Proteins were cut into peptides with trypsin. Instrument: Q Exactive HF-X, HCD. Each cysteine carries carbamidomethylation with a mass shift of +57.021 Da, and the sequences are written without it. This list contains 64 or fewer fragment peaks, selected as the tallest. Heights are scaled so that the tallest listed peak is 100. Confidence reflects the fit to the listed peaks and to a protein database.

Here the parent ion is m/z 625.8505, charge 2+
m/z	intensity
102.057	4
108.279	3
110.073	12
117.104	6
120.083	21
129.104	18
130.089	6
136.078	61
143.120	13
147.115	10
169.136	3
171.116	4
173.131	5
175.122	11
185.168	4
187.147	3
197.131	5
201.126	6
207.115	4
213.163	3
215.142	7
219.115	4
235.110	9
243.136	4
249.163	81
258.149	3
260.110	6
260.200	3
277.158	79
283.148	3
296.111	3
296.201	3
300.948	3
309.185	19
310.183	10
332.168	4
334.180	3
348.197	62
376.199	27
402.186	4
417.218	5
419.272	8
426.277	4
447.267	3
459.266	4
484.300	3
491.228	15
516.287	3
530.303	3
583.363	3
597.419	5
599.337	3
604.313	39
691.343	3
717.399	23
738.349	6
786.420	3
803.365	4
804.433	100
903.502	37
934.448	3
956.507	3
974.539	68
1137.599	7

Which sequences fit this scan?
LYAVSIIDSNR, 99%

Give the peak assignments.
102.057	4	none
108.279	3	none
110.073	12	none
117.104	6	none
120.083	21	none
129.104	18	none
130.089	6	none
136.078	61	imm Y
143.120	13	int AV-CO
147.115	10	none
169.136	3	none
171.116	4	int AV
173.131	5	int SI-CO
175.122	11	y1+
185.168	4	none
187.147	3	none
197.131	5	none
201.126	6	int SI
207.115	4	int YA-CO
213.163	3	none
215.142	7	none
219.115	4	none
235.110	9	int YA
243.136	4	none
249.163	81	a2+
258.149	3	int AVS
260.110	6	none
260.200	3	none
277.158	79	b2+
283.148	3	none
296.111	3	none
296.201	3	none
300.948	3	none
309.185	19	none
310.183	10	none
332.168	4	none
334.180	3	int YAV
348.197	62	b3+
376.199	27	y3+
402.186	4	none
417.218	5	none
419.272	8	a4+
426.277	4	none
447.267	3	b4+
459.266	4	none
484.300	3	none
491.228	15	y4+
516.287	3	b5-H2O+
530.303	3	none
583.363	3	none
597.419	5	none
599.337	3	none
604.313	39	y5+
691.343	3	none
717.399	23	y6+
738.349	6	none
786.420	3	y7-H2O+
803.365	4	none
804.433	100	y7+
903.502	37	y8+
934.448	3	none
956.507	3	none
974.539	68	y9+
1137.599	7	y10+

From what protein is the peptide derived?
PadR family transcriptional regulator (RAK27_01880, A0AAW9JYK1, Carnobacterium maltaromaticum), residues 95 to 105.

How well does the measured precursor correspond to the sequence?
m/z calculated: 625.8406. Resulting error: +15.8 ppm.